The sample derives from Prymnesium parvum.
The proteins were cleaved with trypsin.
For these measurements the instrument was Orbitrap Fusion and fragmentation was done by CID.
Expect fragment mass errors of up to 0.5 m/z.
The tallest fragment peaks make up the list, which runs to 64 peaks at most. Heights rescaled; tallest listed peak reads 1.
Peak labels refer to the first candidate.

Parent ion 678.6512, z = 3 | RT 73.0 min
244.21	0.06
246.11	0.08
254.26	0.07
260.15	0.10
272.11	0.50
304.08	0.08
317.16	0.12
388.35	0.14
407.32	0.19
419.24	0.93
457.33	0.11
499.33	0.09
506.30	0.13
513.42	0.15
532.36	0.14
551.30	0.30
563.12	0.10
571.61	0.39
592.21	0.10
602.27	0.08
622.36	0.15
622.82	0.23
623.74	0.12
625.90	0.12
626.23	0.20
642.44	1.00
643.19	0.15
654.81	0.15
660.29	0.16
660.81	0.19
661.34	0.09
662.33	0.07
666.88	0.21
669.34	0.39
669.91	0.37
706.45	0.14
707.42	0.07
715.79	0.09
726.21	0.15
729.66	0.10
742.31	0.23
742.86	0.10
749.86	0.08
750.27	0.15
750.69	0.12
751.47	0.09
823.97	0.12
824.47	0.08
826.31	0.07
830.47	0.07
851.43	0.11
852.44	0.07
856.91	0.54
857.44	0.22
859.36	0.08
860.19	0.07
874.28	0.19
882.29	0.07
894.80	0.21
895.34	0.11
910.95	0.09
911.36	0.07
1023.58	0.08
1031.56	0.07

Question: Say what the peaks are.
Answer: 246.11 is y2 | 317.16 is y3 | 388.35 is y4 | 551.30 is y5 | 622.36 is y6 | 750.27 is y8 | 851.43 is y9 | 506.30 is y10 2+ | 654.81 is y13 2+ | 726.21 is b7 | 1023.58 is b10 | 592.21 is b11 2+ | 742.31 is b15 2+ | 823.97 is b16 2+ | 859.36 is b17 2+ | 894.80 is b18 2+ | 669.34 is b13-H2O 2+ | 852.44 is y9 13C

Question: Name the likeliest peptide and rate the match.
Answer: AALHDAFPEAC[+57.0215]TAGAYAAAR - 99%